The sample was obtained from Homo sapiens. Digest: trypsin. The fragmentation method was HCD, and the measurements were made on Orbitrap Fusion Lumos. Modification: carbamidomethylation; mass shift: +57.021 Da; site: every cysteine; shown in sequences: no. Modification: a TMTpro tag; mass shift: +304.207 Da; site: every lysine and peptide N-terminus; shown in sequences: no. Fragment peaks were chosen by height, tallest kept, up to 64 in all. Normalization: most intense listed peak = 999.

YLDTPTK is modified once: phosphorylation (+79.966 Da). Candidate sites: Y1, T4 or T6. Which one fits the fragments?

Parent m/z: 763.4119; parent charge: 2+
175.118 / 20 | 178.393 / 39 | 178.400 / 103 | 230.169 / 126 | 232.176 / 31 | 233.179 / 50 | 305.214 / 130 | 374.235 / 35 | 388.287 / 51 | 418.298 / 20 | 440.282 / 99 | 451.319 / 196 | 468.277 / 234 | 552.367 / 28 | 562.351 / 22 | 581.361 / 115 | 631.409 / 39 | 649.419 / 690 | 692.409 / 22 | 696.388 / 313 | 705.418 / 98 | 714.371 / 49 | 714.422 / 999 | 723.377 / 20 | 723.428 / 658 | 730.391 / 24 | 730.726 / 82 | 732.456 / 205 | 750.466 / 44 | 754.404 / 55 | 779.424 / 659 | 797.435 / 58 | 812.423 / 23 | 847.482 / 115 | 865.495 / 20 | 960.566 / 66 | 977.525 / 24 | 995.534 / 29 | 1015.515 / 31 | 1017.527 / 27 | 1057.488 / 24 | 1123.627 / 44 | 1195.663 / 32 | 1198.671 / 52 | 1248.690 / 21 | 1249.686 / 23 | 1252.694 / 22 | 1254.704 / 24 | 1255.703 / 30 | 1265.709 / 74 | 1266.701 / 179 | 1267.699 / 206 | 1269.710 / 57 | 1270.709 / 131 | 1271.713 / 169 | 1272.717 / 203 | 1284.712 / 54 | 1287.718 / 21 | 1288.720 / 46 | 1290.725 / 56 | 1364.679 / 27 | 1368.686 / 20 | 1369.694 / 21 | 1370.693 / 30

Checked against y2 at 552.367 and y3 at 649.419: T4 fits, no fit for T6. Compatible with b1 at 468.277, b2 at 581.361 and b3 at 696.388: T4. Not compatible: Y1. The peptide is YLDT[+79.9663]PTK, with the modification on T4.

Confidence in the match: 99%
Fragment matches: 714.422 prec-H3PO4 2+; 649.419 y3; 779.424 b4-H3PO4; 696.388 b3; 468.277 b1; 732.456 y4-H3PO4; 451.319 y1; 305.214 intact tag; 581.361 b2; 847.482 y5-H3PO4; 440.282 a1; 960.566 y6-H3PO4; 754.404 prec-H2O 2+; 631.409 y3-H2O; 552.367 y2; 977.525 b6-H3PO4; 1057.488 b6-H2O; 812.423 y4-H2O